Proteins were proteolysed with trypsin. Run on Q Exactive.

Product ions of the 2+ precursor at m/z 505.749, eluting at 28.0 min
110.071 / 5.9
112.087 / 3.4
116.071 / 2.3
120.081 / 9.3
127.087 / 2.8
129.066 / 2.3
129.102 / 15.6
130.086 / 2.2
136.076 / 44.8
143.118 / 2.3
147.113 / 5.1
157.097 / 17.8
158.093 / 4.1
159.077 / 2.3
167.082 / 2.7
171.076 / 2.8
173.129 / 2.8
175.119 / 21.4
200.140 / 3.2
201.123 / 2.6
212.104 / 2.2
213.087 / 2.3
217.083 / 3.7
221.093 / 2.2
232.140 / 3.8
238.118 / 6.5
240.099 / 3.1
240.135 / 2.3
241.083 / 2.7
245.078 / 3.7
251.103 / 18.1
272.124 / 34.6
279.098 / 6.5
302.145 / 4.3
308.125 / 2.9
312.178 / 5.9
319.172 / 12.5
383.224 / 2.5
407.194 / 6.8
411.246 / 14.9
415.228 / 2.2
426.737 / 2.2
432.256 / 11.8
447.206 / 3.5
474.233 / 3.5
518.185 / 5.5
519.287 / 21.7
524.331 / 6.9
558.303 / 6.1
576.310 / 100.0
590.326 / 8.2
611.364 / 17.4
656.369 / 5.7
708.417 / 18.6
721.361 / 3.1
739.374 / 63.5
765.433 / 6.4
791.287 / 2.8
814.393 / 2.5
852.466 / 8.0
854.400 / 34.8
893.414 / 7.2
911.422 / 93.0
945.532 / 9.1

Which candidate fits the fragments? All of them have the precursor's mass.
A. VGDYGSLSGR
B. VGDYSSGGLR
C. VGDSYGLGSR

Select A (VGDYGSLSGR).

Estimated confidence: almost certain, 99%
Peak identities: 175.119 is y1; 232.140 is y2; 319.172 is y3; 432.256 is y4; 519.287 is y5; 576.310 is y6; 739.374 is y7; 854.400 is y8; 911.422 is y9; 157.097 is b2; 272.124 is b3; 158.093 is y1-17; 302.145 is y3-17; 415.228 is y4-17; 558.303 is y6-18; 721.361 is y7-18; 893.414 is y9-18; 447.206 is y9-18^2+; 129.102 is a2; 173.129 is internal SL-28; 201.123 is internal SL; 221.093 is internal YG; 251.103 is internal DY-28; 279.098 is internal DY; 308.125 is internal YGS; 112.087 is imm R-17; 136.076 is imm Y
Probably co-isolated: QEYDESGPSIVHR, 3+, precursor 506.24. Ions: 312.178 is y2; 411.246 is y3; 524.331 is y4; 611.364 is y5; 708.417 is y6; 765.433 is y7; 852.466 is y8